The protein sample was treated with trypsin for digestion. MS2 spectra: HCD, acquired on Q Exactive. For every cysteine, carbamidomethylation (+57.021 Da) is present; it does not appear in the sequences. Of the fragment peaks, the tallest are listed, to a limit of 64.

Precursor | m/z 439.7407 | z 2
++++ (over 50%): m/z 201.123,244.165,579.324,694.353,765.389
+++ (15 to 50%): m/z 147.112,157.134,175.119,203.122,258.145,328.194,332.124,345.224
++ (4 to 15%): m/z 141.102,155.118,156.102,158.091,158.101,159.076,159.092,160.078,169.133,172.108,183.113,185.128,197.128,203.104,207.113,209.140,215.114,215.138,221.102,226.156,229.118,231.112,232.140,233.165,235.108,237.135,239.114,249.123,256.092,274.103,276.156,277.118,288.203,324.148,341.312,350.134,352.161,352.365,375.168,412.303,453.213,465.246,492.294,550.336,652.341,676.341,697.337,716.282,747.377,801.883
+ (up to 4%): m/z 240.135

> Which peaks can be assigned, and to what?
y1 at 175.119; y2 at 232.140; y3 at 345.224; y4 at 492.294; y5 at 579.324; y6 at 694.353; y7 at 765.389; b2 at 185.128; y1-17 at 158.091; y2-17 at 215.114; y3-17 at 328.194; y6-18 at 676.341; y7-18 at 747.377; a2 at 157.134; int(ADS-18) at 256.092; int(ADS) at 274.103; int(DSF-18) at 332.124; int(DSF) at 350.134

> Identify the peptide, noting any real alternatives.
IADSFLGR [almost certain, 99%]